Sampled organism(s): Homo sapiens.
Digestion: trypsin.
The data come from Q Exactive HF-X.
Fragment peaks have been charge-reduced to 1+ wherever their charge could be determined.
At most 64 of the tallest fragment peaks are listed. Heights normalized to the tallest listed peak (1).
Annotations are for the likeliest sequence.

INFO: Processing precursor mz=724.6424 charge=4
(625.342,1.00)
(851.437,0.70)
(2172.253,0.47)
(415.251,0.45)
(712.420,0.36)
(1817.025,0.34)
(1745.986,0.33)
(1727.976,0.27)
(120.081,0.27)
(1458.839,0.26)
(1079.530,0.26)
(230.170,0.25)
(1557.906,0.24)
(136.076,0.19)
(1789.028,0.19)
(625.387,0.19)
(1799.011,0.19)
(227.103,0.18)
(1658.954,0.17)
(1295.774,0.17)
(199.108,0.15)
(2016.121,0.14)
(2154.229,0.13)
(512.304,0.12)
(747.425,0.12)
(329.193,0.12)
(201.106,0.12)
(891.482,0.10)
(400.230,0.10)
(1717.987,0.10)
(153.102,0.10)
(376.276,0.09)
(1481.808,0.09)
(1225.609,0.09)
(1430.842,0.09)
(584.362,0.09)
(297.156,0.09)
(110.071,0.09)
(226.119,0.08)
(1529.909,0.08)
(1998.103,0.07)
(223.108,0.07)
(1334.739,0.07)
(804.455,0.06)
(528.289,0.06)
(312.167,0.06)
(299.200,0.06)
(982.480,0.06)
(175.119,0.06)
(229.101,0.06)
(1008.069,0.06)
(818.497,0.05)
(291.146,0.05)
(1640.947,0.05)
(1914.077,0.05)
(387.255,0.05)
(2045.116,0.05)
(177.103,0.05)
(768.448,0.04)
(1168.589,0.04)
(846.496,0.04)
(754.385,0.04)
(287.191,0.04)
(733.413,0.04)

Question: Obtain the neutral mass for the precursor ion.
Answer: 2894.540 Da, from (m/z − 1.00728) × 4.

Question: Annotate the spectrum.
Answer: y1 (175.119) | y3 (329.193) | y4 (400.230) | y5 (528.289) | y6 (625.342) | y7 (754.385) | y8 (851.437) | y9 (982.480) | y10 (1079.530) | b1 (287.191) | b2 (415.251) | b3 (512.304) | b4 (625.387) | b5 (712.420) | b8 (1295.774) | b9 (1458.839) | b10 (1557.906) | b11 (1658.954) | b12 (1745.986) | b13 (1817.025) | b14 (1914.077) | b15 (2045.116) | y3-NH3 (312.167) | b11-H2O (1640.947) | b12-H2O (1727.976) | b13-H2O (1799.011) | a2 (387.255) | a9 (1430.842) | a10 (1529.909) | a12 (1717.987) | a13 (1789.028) | int(PE-CO) (199.108) | int(PM-CO) (201.106) | int(QP) (226.119) | int(PE) (227.103) | int(PM) (229.101) | int(PQA) (297.156) | int(PEK(+229.16)) (584.362) | int(PEK(+229.16)Y) (747.425) | int(PEK(+229.16)YV) (846.496) | imm(Y) (136.076) | intact tag (230.170)

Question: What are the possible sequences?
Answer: {"(+229.16)-GQPLSPEK(+229.16)YVTSAPMPEPQAPGR": 0.99}

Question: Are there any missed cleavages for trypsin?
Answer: Cleavage was missed after K8, for a total of 1.

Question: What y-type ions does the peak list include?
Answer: y1, y3, y4, y5, y6, y7, y8, y9 and y10.

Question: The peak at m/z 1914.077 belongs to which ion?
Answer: The peak at m/z 1914.077 is b14: the first 14 residues (GQPLSPEKYVTSAP), charge 1+.